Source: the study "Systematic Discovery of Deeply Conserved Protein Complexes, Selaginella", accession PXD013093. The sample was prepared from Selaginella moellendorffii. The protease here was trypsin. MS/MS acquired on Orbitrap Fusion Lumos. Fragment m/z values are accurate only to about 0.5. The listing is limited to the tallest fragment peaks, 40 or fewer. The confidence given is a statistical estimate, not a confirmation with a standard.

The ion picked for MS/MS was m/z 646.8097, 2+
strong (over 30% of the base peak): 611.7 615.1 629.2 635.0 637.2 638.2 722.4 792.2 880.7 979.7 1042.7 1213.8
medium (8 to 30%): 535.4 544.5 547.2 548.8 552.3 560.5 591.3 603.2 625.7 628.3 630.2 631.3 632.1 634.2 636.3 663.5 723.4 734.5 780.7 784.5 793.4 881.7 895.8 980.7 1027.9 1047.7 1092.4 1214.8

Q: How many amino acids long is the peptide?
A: Residues: 12.

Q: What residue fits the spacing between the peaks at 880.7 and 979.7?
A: The interval measures 99.0 and matches valine (V), residue mass 99.1.

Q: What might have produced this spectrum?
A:
- EAIVSAMEESAR (prob. 0.99)

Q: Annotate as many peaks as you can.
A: 591.3 (y5), 722.4 (y6), 793.4 (y7), 880.7 (y8), 979.7 (y9), 547.2 (y10++), 1047.7 (b10), 638.2 (parent-H2O++), 723.4 (y6 13C), 881.7 (y8 13C), 980.7 (y9 13C)

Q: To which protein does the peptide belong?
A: Multiple inositol polyphosphate phosphatase 1 (SELMODRAFT_182070, D8SRG2), residues 306 to 317 (other genes whose proteins hold it: 1).